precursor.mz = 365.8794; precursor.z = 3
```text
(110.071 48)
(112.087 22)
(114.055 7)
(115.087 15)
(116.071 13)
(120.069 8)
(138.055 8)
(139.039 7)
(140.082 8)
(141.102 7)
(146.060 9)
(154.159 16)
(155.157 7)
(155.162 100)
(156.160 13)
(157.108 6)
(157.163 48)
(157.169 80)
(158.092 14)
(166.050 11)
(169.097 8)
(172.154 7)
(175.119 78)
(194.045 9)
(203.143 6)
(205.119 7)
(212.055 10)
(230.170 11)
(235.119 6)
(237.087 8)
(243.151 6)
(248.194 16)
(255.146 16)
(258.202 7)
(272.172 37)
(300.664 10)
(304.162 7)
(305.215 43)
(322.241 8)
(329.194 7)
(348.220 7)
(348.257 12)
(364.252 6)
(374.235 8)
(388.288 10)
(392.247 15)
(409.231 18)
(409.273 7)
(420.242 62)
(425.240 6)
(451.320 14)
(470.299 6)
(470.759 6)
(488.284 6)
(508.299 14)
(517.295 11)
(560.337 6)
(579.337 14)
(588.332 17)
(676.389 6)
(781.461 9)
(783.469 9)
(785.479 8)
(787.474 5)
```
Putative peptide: (+304.21)-DPAVHPR (prob. 99%)
Modified residues: a TMTpro tag on the N-terminus; Molecular formula: C42[13C]7H79N13[15N]2O13; Monoisotopic mass: 1094.6157 Da; From protein: Nucleoporin NUP188 (NUP188, Q5SRE5); Protein positions: 1672-1678; Species: Homo sapiens; Precursor neutral mass: 1094.616 Da; Residues the ladder does not order: none
Assigned peaks: y1 +R 175.119; y2 +P 272.172; y3 +H 409.231; y3++ 205.119; y4 +V 508.299; y5 +A 579.337; y6 +P 676.389; b1 +(+304.21)-D 420.242; b2 +P 517.295; b3 +A 588.332; y1-H2O 157.108; y1-NH3 158.092; y2-NH3 255.146; a1 392.247; a3 560.337; Imm-H 110.071; Imm-R-NH3 112.087; tag ion 305.215

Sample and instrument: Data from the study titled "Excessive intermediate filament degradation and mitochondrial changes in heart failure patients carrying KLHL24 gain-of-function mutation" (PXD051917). The sample is from Homo sapiens. Cleavage enzyme: trypsin. Peptides were fragmented with HCD and the spectra were recorded on Orbitrap Exploris 480.